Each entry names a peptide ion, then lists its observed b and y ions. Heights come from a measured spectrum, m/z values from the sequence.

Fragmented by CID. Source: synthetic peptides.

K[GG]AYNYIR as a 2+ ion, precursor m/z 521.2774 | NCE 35
175.1190 9 y1
288.2030 13 y2
296.1479 2 b4++
314.1823 29 b2
451.2664 13 y3
477.2456 16 b3
565.3093 24 y4
591.2885 5 b4
728.3726 100 y5
754.3519 7 b5
799.4097 18 y6
867.4359 14 b6

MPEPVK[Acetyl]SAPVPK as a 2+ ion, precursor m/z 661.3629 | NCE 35
229.1005 4 b2
244.1656 29 y2
358.1431 39 b3
384.7343 2 y7++
434.2686 5 y8++
440.2867 13 y4
441.7231 3 b8++
482.7949 40 y9++
511.3239 7 y5
547.3162 9 y10++
554.2643 5 b5
588.3101 2 b11++
595.8426 50 y11++
598.3559 25 y6
724.3698 9 b6
768.4614 15 y7
811.4019 3 b7
867.5298 4 y8
882.4390 11 b8
964.5826 100 y9
1078.5602 51 b10
1093.6252 17 y10
1190.6780 11 y11

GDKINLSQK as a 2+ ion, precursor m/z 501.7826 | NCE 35
147.1128 5 y1
173.0557 2 b2
264.6425 5 b5++
275.1714 4 y2
301.1506 6 b3
362.2034 21 y3
364.7005 1 b7++
414.2347 35 b4
415.7584 100 y7++
428.7298 3 b8++
473.2718 27 y8++
475.2875 17 y4
528.2776 6 b5
589.3304 73 y5
641.3617 14 b6
702.4145 65 y6
728.3937 7 b7
830.5094 2 y7
856.4523 12 b8

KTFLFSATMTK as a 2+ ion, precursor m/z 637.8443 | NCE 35
230.1499 11 b2
248.1605 12 y2
276.1465 1 y5++
362.7050 2 b6++
377.2183 5 b3
379.2010 8 y3
480.2487 14 y4
490.3024 13 b4
514.2677 1 b9++
551.2858 15 y5
564.7916 5 b10++
573.7968 3 y10++
724.4028 4 b6
785.3862 90 y7
795.4399 7 b7
896.4876 7 b8
898.4703 40 y8
1027.5281 16 b9
1045.5387 83 y9
1128.5758 32 b10
1146.5863 100 y10

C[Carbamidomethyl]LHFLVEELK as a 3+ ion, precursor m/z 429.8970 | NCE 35
130.6021 4 y2++
147.1128 7 y1
259.6447 7 y4++
260.1969 70 y2
274.1220 2 b2
279.6283 8 b4++
309.1789 17 y5++
336.1703 27 b5++
365.7209 5 y6++
385.7045 22 b6++
389.2395 12 y3
411.1809 29 b3
439.2551 6 y7++
450.2258 11 b7++
507.7846 23 y8++
514.7471 24 b8++
518.2820 100 y4
558.2493 28 b4
564.3266 13 y9++
571.2892 1 b9++
617.3505 99 y5
671.3334 44 b5
730.4345 11 y6
770.4018 16 b6
877.5029 2 y7
899.4444 7 b7
1028.4869 3 b8

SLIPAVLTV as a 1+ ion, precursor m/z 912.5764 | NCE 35
314.2074 2 b3
431.2864 1 y4
482.2973 12 b5
581.3657 56 b6
599.3763 100 y6
694.4498 61 b7
712.4603 8 y7
795.4974 60 b8

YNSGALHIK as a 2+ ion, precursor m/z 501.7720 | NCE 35
147.1128 2 y1
260.1969 8 y2
278.1135 24 b2
363.2189 3 y7++
365.1456 5 b3
372.1772 4 b7++
397.2558 6 y3
420.2403 8 y8++
428.7192 1 b8++
493.2041 100 b5
510.3398 6 y4
581.3770 5 y5
606.2882 1 b6
638.3984 16 y6
725.4304 60 y7
743.3471 12 b7
839.4734 7 y8
856.4312 9 b8